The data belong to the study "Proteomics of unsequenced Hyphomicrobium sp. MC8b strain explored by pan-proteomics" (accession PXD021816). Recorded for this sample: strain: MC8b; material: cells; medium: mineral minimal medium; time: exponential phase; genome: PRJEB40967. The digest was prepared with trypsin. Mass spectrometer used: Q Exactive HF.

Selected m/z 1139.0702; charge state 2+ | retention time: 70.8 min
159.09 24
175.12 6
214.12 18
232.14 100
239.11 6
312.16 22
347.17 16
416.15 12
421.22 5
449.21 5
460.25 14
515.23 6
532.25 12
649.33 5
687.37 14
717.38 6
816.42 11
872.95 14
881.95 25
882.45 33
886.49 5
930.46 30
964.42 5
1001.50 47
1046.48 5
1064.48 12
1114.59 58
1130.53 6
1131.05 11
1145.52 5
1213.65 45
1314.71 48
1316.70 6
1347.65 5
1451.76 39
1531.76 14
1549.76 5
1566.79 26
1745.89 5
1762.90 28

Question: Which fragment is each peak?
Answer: 175.12 = y1 +R, 232.14 = y2 +G, 347.17 = y3 +D, 460.25 = y4 +I, 687.37 = y6 +QV, 816.42 = y7 +E, 930.46 = y8 +N, 1001.50 = y9 +A, 1114.59 = y10 +L, 1213.65 = y11 +V, 1314.71 = y12 +T, 1451.76 = y13 +H, 1566.79 = y14 +D, 1762.90 = y16 +PV, 881.95 = y16++, 214.12 = b2 +VN, 515.23 = b4 +WD, 1064.48 = b9, 1347.65 = b12 +VLA, 649.33 = y12-NH3++, 717.38 = y13-H2O++, 1549.76 = y14-NH3, 1745.89 = y16-NH3, 872.95 = y16-H2O++, 1046.48 = b9-H2O, 1145.52 = b10-H2O, 239.11 = internal HT, 312.16 = internal DPV, 449.21 = internal PVDH, 159.09 = imm. W, 882.45 = y16++ iso1

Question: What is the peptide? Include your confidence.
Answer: VNWDPVDHTVLANEQVIDGR
Confidence: high